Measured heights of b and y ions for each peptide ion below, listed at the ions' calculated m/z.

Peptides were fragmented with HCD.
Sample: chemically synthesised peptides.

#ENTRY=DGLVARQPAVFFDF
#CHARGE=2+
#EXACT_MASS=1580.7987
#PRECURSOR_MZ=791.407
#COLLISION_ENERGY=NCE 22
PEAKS
<166.086, 90> <y1>
<281.113, 260> <y2>
<286.140, 150> <b3>
<385.208, 90> <b4>
<428.182, 230> <y3>
<454.751, 60> <b9++>
<456.245, 40> <b5>
<504.285, 230> <b10++>
<575.250, 420> <y4>
<577.819, 460> <b11++>
<612.346, 100> <b6>
<648.840, 40> <y11++>
<651.354, 230> <b12++>
<674.318, 70> <y5>
<708.867, 220> <b13++>
<740.405, 290> <b7>
<745.356, 10> <y6>
<837.458, 20> <b8>
<842.408, 170> <y7>
<908.495, 170> <b9>
<970.467, 30> <y8>
<1007.563, 999> <b10>
<1126.568, 40> <y9>
<1154.632, 400> <b11>
<1197.605, 130> <y10>
<1296.674, 40> <y11>
<1301.700, 90> <b12>
<1416.727, 10> <b13>

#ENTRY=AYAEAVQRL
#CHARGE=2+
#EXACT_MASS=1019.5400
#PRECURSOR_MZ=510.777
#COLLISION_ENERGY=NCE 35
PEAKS
<235.108, 440> <b2>
<288.203, 50> <y2>
<306.145, 110> <b3>
<416.262, 150> <y3>
<435.187, 30> <b4>
<515.330, 230> <y4>
<586.367, 529> <y5>
<715.410, 490> <y6>
<786.447, 999> <y7>
<949.510, 30> <y8>

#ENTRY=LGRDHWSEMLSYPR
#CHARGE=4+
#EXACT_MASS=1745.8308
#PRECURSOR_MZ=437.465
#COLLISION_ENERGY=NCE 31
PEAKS
<136.589, 30> <y2++>
<171.113, 30> <b2>
<175.119, 210> <y1>
<261.637, 10> <y4++>
<272.172, 549> <y2>
<290.154, 30> <b5++>
<383.193, 150> <b6++>
<383.699, 40> <y6++>
<426.709, 210> <b7++>
<435.235, 220> <y3>
<442.241, 30> <b4>
<491.230, 999> <b8++>
<491.737, 430> <y8++>
<522.267, 719> <y4>
<556.751, 290> <b9++>
<579.300, 120> <b5>
<613.293, 40> <b10++>
<635.351, 70> <y5>
<656.809, 30> <b11++>
<765.379, 60> <b6>
<766.392, 30> <y6>
<852.411, 20> <b7>
<981.454, 90> <b8>
<982.466, 40> <y8>
<1112.494, 30> <b9>

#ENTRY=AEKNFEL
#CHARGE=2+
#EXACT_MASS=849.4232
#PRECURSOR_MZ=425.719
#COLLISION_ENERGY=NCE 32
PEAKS
<132.102, 999> <y1>
<201.087, 320> <b2>
<261.145, 30> <y2>
<295.650, 10> <b5++>
<329.182, 80> <b3>
<360.172, 20> <b6++>
<443.225, 310> <b4>
<522.256, 20> <y4>
<590.293, 420> <b5>
<650.351, 390> <y5>
<719.336, 140> <b6>
<779.393, 80> <y6>

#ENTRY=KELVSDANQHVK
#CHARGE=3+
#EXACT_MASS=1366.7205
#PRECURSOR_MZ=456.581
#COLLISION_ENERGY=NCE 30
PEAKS
<147.113, 421> <y1>
<246.181, 328> <y2>
<258.145, 187> <b2>
<313.174, 109> <y5++>
<348.693, 578> <y6++>
<371.229, 406> <b3>
<383.240, 421> <y3>
<406.206, 172> <y7++>
<429.222, 62> <b8++>
<449.723, 343> <y8++>
<470.297, 437> <b4>
<499.257, 281> <y9++>
<511.299, 359> <y4>
<555.799, 187> <y10++>
<557.329, 172> <b5>
<561.781, 156> <b10++>
<611.315, 109> <b11++>
<620.320, 265> <y11++>
<625.342, 640> <y5>
<672.356, 999> <b6>
<696.379, 375> <y6>
<743.393, 187> <b7>
<811.406, 281> <y7>
<898.438, 827> <y8>
<985.495, 125> <b9>
<997.506, 219> <y9>

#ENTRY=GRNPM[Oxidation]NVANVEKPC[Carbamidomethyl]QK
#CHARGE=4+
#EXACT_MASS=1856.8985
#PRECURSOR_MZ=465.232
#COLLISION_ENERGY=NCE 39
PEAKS
<147.113, 120> <y1>
<214.130, 110> <b2>
<266.631, 20> <y4++>
<275.171, 80> <y2>
<286.634, 30> <b5++>
<328.173, 999> <b3>
<330.679, 20> <y5++>
<343.656, 20> <b6++>
<393.190, 20> <b7++>
<395.200, 20> <y6++>
<425.226, 30> <b4>
<435.202, 140> <y3>
<444.734, 40> <y7++>
<501.755, 40> <y8++>
<532.255, 779> <y4>
<537.274, 90> <y9++>
<572.261, 250> <b5>
<586.808, 10> <y10++>
<643.830, 10> <y11++>
<660.350, 150> <y5>
<686.304, 140> <b6>
<785.372, 10> <b7>
<789.392, 160> <y6>
<888.461, 70> <y7>
<1002.504, 30> <y8>
<1073.541, 40> <y9>

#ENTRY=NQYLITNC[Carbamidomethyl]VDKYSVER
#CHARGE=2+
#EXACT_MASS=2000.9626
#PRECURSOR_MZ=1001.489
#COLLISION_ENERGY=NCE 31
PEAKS
<175.119, 100> <y1>
<243.109, 759> <b2>
<304.162, 40> <y2>
<403.230, 20> <y3>
<406.172, 999> <b3>
<490.262, 160> <y4>
<519.256, 440> <b4>
<632.340, 80> <b5>
<635.298, 20> <y10++>
<653.325, 140> <y5>
<685.822, 90> <y11++>
<733.388, 40> <b6>
<742.364, 130> <y12++>
<781.420, 350> <y6>
<798.906, 180> <y13++>
<880.438, 290> <y14++>
<896.447, 160> <y7>
<944.467, 40> <y15++>
<995.516, 120> <y8>
<1155.546, 180> <y9>
<1269.589, 330> <y10>
<1370.637, 829> <y11>
<1483.721, 380> <y12>
<1596.805, 150> <y13>
<1759.868, 20> <y14>

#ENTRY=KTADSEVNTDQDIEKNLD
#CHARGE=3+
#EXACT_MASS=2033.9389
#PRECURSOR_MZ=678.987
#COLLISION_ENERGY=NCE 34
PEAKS
<134.045, 825> <y1>
<230.150, 87> <b2>
<247.129, 261> <y2>
<301.187, 87> <b3>
<361.172, 87> <y3>
<416.214, 391> <b4>
<473.727, 130> <b9++>
<489.267, 434> <y4>
<503.246, 174> <b5>
<531.241, 130> <b10++>
<618.309, 391> <y5>
<632.289, 999> <b6>
<652.784, 43> <b12++>
<709.326, 130> <b13++>
<731.357, 869> <b7>
<773.847, 43> <b14++>
<845.400, 434> <b8>
<846.420, 348> <y7>
<894.916, 261> <b16++>
<946.448, 87> <b9>
<974.479, 87> <y8>
<1061.475, 217> <b10>
<1304.560, 87> <b12>

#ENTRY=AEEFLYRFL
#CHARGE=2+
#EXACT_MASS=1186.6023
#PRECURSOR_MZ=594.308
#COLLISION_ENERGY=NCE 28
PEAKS
<132.102, 40> <y1>
<201.087, 839> <b2>
<279.170, 110> <y2>
<330.130, 420> <b3>
<356.213, 50> <y5++>
<429.747, 20> <y6++>
<435.271, 310> <y3>
<455.227, 40> <b7++>
<477.198, 120> <b4>
<590.282, 50> <b5>
<598.335, 999> <y4>
<711.419, 719> <y5>
<858.487, 759> <y6>
<909.446, 130> <b7>
<987.530, 709> <y7>
<1056.515, 40> <b8>
<1116.572, 20> <y8>

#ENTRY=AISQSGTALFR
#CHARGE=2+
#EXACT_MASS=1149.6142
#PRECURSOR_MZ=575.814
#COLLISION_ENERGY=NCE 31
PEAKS
<175.119, 70> <y1>
<185.128, 300> <b2>
<272.160, 50> <b3>
<322.187, 60> <y2>
<435.271, 60> <y3>
<506.309, 70> <y4>
<540.296, 20> <y10++>
<607.356, 50> <y5>
<664.378, 310> <y6>
<751.410, 999> <y7>
<879.468, 210> <y8>
<966.500, 779> <y9>

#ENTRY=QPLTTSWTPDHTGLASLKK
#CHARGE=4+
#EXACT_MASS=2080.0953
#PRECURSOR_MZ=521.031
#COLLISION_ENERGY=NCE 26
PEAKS
<147.113, 50> <y1>
<389.556, 120> <y11+++>
<423.238, 100> <y12+++>
<475.324, 30> <y4>
<477.790, 80> <y9++>
<485.265, 30> <y13+++>
<514.275, 20> <y14+++>
<535.304, 40> <y10++>
<546.361, 20> <y5>
<547.958, 30> <y15+++>
<583.830, 999> <y11++>
<628.330, 70> <b6>
<634.354, 390> <y12++>
<716.466, 30> <y7>
<727.394, 140> <y13++>
<768.378, 50> <b14++>
<770.910, 90> <y14++>
<814.409, 30> <b7>
<817.514, 30> <y8>
<821.433, 40> <y15++>
<954.573, 20> <y9>

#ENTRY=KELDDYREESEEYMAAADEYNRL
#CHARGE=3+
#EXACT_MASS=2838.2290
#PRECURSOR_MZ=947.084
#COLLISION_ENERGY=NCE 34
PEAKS
<132.102, 17> <y1>
<258.145, 189> <b2>
<288.203, 86> <y2>
<371.229, 138> <b3>
<402.246, 155> <y3>
<486.256, 155> <b4>
<565.309, 396> <y4>
<589.770, 69> <b9++>
<601.283, 121> <b5>
<633.286, 86> <b10++>
<694.352, 999> <y5>
<697.807, 276> <b11++>
<762.328, 775> <b12++>
<764.346, 34> <b6>
<809.379, 534> <y6>
<843.860, 500> <b13++>
<880.416, 827> <y7>
<909.380, 276> <b14++>
<920.447, 34> <b7>
<944.899, 86> <b15++>
<951.453, 878> <y8>
<980.417, 34> <b16++>
<1022.490, 912> <y9>
<1119.984, 241> <y18++>
<1153.531, 344> <y10>
<1177.498, 103> <y19++>
<1235.011, 86> <y20++>
<1291.553, 155> <y21++>
<1316.594, 103> <y11>
<1356.074, 86> <y22++>
<1394.607, 34> <b11>
<1445.637, 17> <y12>
<1523.650, 34> <b12>